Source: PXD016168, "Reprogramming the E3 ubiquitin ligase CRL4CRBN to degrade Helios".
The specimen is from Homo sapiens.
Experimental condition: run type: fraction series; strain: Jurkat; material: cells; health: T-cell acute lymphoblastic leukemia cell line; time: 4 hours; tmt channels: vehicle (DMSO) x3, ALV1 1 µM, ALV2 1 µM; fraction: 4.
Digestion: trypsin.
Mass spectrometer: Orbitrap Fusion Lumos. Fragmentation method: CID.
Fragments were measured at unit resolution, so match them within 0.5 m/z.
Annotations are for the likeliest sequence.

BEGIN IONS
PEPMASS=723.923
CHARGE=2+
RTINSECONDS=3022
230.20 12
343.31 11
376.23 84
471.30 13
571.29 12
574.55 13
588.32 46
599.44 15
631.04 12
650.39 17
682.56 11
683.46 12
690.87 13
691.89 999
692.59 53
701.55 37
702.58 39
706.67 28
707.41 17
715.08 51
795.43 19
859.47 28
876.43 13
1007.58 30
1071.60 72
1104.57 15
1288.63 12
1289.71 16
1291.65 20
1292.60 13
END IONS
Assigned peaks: 376.23 y1, 471.30 b2, 588.32 y3, 683.46 y4-H2O, 701.55 y4, 715.08 precursor-H2O 2+, 859.47 b5, 1071.60 b7
Proposed peptide: (tmt)-IQQM(ox)LPDK(tmt), probability 0.99
Mods: a TMT 6/10/11-plex tag on the N-terminus, oxidation on M4 and a TMT 6/10/11-plex tag on K8
Monoisotopic mass: 1445.8318 Da
Share of listed intensity explained: 20%
Bonds covered: 4 of 7
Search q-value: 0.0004
Neutral mass: 1445.831 Da